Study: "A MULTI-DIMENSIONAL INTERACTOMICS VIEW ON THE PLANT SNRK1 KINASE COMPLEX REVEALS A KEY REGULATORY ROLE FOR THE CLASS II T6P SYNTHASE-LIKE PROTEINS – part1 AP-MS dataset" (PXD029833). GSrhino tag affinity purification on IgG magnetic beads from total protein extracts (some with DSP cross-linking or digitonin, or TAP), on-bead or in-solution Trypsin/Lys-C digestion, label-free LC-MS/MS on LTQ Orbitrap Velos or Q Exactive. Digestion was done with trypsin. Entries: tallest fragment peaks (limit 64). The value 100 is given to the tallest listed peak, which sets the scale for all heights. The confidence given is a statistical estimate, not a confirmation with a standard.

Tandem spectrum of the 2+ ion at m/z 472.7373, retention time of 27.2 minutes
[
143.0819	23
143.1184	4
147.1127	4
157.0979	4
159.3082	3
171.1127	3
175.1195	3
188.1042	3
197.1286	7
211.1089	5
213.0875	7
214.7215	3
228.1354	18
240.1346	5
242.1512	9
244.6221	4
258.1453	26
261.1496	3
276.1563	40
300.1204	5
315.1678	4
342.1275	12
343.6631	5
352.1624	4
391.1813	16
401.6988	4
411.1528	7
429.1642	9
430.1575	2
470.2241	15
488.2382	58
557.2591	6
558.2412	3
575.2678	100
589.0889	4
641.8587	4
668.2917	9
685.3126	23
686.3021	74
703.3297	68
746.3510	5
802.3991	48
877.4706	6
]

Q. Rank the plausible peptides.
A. AAVQSPDEK (near certain, 99%)

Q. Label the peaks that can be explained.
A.
575.27,y5
686.30,y6-NH3
703.33,y6
488.24,y4
802.40,y7
276.16,y2
258.15,y2-H2O
685.31,y6-H2O
143.08,b2
228.14,int. VQ
391.18,y3
470.22,y4-H2O
429.16,int. SPDE
242.15,b3
213.09,int. PD
557.26,y5-H2O
300.12,int. SPD
244.62,y4(2+)
147.11,y1
143.12,int. AV-CO
401.70,y7(2+)
352.16,y6(2+)
315.17,int. VQS
171.11,int. AV
558.24,y5-NH3

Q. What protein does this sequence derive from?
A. Ribonuclease TUDOR 1 (TSN1, Q8VZG7), residues 810 to 818 (shared; other genes: 2).

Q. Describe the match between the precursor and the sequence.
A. The m/z calculates to 472.7378, so the error is -1.1 ppm.

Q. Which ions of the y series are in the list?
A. y1, y2, y3, y4, y5, y6 and y7.